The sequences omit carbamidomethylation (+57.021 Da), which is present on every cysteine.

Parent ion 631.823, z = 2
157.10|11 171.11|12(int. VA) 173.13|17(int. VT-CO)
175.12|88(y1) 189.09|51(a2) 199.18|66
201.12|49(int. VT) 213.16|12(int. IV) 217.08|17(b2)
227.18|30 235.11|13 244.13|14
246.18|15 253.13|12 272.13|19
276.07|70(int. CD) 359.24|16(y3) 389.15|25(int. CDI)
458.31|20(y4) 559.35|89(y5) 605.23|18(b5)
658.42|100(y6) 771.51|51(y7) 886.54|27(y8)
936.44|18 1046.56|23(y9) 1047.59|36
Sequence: SECDIVTVAIR - 99%
PTMs: only the fixed ones | Calculated monoisotopic mass: 1261.6336 Da | Bonds covered: 8 of 10 | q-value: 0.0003 | Protein: Thiazole synthase (thiG, A0T103) | Order not shown by the fragments: S1-E2, A9-I10

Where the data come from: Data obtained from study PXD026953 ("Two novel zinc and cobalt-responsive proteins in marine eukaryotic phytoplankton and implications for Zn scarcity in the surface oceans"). Sample details: organism: Thalassiosira pseudonana; strain: CCMP1335; material: whole cells; treatment: cobalt added (no zinc); time: log phase; medium: EDTA-buffered trace metal seawater medium. Proteolysis was carried out with trypsin. The mass spectrometer was Q Exactive.